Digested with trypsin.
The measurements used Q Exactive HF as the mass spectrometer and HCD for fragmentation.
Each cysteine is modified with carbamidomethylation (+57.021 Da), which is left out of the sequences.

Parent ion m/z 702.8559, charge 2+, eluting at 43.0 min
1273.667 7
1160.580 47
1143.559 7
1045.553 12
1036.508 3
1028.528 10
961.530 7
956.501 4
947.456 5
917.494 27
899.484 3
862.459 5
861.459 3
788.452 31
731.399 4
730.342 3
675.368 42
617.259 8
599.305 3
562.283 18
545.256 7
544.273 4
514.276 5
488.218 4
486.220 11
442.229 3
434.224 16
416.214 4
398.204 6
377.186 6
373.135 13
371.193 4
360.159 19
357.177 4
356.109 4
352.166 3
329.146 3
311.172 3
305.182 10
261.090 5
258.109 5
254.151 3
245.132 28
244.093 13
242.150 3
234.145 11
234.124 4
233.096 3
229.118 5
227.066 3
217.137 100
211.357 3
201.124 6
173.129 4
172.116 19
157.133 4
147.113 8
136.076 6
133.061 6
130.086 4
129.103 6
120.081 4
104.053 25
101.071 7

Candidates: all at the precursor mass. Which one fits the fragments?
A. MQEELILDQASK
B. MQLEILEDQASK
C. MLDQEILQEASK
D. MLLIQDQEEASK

C, sequence MLDQEILQEASK. The b and y ions that match come to 4 for A, 4 for B, 16 for C and 7 for D.

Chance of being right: 0.99
Peaks accounted for: 147.113 -> y1 +K; 234.145 -> y2 +S; 305.182 -> y3 +A; 434.224 -> y4 +E; 562.283 -> y5 +Q; 675.368 -> y6 +L; 788.452 -> y7 +I; 917.494 -> y8 +E; 1045.553 -> y9 +Q; 1160.580 -> y10 +D; 1273.667 -> y11 +L; 245.132 -> b2 +ML; 360.159 -> b3 +D; 488.218 -> b4 +Q; 617.259 -> b5 +E; 730.342 -> b6 +I; 129.103 -> y1-H2O; 130.086 -> y1-NH3; 416.214 -> y4-H2O; 544.273 -> y5-H2O; 545.256 -> y5-NH3; 899.484 -> y8-H2O; 1028.528 -> y9-NH3; 514.276 -> y9-H2O++; 1143.559 -> y10-NH3; 217.137 -> a2; 201.124 -> internal LD-CO; 229.118 -> internal LD; 242.150 -> internal LQ; 244.093 -> internal DQ; 258.109 -> internal QE; 329.146 -> internal QEA; 357.177 -> internal LDQ; 371.193 -> internal QEI; 373.135 -> internal DQE; 442.229 -> internal LQEA; 486.220 -> internal LDQE; 101.071 -> imm(Q); 104.053 -> imm(M)